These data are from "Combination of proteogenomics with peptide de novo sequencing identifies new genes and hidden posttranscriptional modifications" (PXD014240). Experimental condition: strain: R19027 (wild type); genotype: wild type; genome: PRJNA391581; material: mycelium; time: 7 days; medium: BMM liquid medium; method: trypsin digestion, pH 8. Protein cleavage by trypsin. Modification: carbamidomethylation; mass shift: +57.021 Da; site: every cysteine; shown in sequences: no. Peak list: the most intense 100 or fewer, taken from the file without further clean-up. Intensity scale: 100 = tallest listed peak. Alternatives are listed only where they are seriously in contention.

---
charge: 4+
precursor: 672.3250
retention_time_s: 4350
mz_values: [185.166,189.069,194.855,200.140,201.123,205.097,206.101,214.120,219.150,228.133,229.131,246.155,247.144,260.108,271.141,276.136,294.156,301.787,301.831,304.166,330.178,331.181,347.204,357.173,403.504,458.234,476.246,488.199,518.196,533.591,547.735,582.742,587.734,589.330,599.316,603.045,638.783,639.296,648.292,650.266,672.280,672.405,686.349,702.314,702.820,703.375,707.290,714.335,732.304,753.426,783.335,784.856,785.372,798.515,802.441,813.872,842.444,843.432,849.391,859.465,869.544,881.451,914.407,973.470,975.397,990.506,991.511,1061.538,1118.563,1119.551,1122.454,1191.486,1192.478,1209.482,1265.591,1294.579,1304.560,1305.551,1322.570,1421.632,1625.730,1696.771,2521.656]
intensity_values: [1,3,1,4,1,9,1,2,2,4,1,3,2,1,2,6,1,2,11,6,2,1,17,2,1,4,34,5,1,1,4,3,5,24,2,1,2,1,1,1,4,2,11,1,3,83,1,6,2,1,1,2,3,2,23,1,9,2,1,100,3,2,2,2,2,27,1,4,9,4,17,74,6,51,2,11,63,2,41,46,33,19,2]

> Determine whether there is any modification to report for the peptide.
None.

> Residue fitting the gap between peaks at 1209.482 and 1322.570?
A gap of 113.088 fits leucine or isoleucine (L/I), residue mass 113.084.

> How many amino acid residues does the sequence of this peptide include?
Number of residues: 25.

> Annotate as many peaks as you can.
246.155 → y2
347.204 → y3
476.246 → y4
589.330 → y5
703.375 → y6
802.441 → y7
859.465 → y8
990.506 → y9
1061.538 → y10
1118.563 → y11
1265.591 → y23(2+)
294.156 → b3
205.097 → b4(2+)
732.304 → b7
975.397 → b9
488.199 → b9(2+)
1122.454 → b10
1209.482 → b11
1322.570 → b12
1421.632 → b13
784.856 → b14(2+)
1625.730 → b15
1696.771 → b16
914.407 → b17(2+)
229.131 → y2-NH3
330.178 → y3-NH3
458.234 → y4-H2O
686.349 → y6-NH3
842.444 → y8-NH3
973.470 → y9-NH3
1191.486 → b11-H2O
1304.560 → b12-H2O
702.314 → b13-H2O(2+)
702.820 → b13-NH3(2+)
1294.579 → a12
189.069 → int(MG)
200.140 → int(NL-CO)
201.123 → int(SI)
214.120 → int(VN)
219.150 → int(VF-CO)
228.133 → int(NL)
247.144 → int(VF)
260.108 → int(GAM)
271.141 → int(GVN)
276.136 → int(FGA)
304.166 → int(VFG)
331.181 → y3-NH3+i
991.511 → y9+i

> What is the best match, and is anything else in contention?
GVHDGHEENFSIVFGAMGVNLETAR [very high, 99%]

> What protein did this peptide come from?
Vacuolar proton pump subunit B (SMACR_06242, A0A8S8ZRD6), residues 193 to 217.

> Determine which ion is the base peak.
mz=859.465; ion=y8; description=the last 8 residues (GVNLETAR), charge 1+

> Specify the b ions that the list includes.
b3, b4, b7, b9, b10, b11, b12, b13, b14, b15, b16 and b17.